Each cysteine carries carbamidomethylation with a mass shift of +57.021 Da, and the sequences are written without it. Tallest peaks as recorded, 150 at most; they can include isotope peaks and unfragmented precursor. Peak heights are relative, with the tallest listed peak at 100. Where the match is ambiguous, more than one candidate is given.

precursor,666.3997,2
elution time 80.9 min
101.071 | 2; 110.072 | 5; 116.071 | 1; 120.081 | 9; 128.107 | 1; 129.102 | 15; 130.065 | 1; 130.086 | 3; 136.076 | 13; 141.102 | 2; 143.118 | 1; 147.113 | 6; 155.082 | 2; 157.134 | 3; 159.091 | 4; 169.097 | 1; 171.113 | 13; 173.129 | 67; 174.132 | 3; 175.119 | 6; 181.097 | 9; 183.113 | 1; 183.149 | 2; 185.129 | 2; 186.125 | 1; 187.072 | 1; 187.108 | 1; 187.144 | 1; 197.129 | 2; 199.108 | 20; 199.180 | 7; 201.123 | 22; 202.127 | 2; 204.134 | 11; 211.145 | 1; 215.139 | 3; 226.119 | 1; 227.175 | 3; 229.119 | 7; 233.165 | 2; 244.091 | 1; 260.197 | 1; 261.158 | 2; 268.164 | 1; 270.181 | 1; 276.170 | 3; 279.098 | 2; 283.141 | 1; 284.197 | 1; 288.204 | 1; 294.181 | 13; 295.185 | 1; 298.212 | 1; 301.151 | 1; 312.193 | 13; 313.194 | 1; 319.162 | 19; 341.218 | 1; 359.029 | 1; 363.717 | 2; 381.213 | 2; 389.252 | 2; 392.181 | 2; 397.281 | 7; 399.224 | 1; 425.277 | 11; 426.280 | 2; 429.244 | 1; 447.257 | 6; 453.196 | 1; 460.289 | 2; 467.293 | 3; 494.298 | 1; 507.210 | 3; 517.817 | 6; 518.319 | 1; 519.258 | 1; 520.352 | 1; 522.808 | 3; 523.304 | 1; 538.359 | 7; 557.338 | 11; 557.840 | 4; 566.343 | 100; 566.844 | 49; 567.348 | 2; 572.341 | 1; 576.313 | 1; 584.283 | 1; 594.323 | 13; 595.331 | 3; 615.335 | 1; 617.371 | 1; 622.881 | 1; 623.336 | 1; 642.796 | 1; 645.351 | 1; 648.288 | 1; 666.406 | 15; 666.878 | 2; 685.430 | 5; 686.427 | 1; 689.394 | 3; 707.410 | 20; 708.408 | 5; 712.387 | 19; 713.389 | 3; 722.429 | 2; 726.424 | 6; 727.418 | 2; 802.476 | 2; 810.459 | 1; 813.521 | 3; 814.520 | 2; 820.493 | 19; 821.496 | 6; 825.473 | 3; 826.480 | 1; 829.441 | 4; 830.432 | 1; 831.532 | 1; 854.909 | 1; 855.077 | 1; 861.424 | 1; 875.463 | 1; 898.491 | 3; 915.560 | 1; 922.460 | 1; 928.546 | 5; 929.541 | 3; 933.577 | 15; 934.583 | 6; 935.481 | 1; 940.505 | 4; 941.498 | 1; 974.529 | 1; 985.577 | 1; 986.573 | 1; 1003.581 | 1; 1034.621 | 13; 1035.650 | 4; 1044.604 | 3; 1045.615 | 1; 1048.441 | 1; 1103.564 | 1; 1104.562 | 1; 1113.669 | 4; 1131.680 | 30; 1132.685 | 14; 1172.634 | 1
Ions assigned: y1 = 147.113, y2 = 204.134, y3 = 319.162, y4 = 447.257, y5 = 594.323, y6 = 707.410, y7 = 820.493, y8 = 933.577, y8²⁺ = 467.293, y9 = 1034.621, y9²⁺ = 517.817, y10 = 1131.680, y10²⁺ = 566.343, y11²⁺ = 622.881, b2 = 201.123, b4 = 399.224, y1-H2O = 129.102, y1-NH3 = 130.086, y2-H2O = 186.125, y2-NH3 = 187.108, y3-H2O = 301.151, y4-H2O = 429.244, y5-H2O = 576.313, y6-H2O = 689.394, y7-H2O = 802.476, y8-H2O = 915.560, y10-H2O = 1113.669, y10-H2O²⁺ = 557.338, b2-H2O = 183.113, b4-H2O = 381.213, b5-H2O = 494.298, a2 = 173.129, a3 = 270.181, PT-CO internal = 171.113, PT-H2O internal = 181.097, IP-CO internal = 183.149, TL-CO internal = 187.144, TL-H2O internal = 197.129, PT internal = 199.108, LI-CO internal = 199.180, IP internal = 211.145, TL internal = 215.139, LI internal = 227.175, IF-CO internal = 233.165, IF internal = 261.158, FK internal = 276.170, IPT-H2O internal = 294.181, IPT internal = 312.193, IPTL internal = 425.277, PTLII internal = 538.359, PTLIIF internal = 685.430, F immonium = 120.081, a2 iso1 = 174.132, b2 iso1 = 202.127, IPT-H2O internal iso1 = 295.185, IPT internal iso1 = 313.194, IPTL internal iso1 = 426.280, y9²⁺ iso1 = 518.319, y10-H2O²⁺ iso1 = 557.840, y10²⁺ iso1 = 566.844, y10²⁺ iso2 = 567.348, y5 iso1 = 595.331, PTLIIF internal iso1 = 686.427, y6 iso1 = 708.408, y7 iso1 = 821.496, y8 iso1 = 934.583, y10 iso1 = 1132.685
Best hit: SIPTLIIFKDGK - 50% or SIPTLILFKDGK - 50%
These differ only by I and L, which have the same mass.
Neutral mass: 1330.785 Da

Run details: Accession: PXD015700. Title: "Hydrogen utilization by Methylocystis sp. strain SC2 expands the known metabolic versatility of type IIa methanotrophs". The sample was sourced from Methylocystis hydrogenophila. Recorded for this sample: strain: SC2; material: cells. The digesting enzyme was trypsin. Instrument = Q Exactive.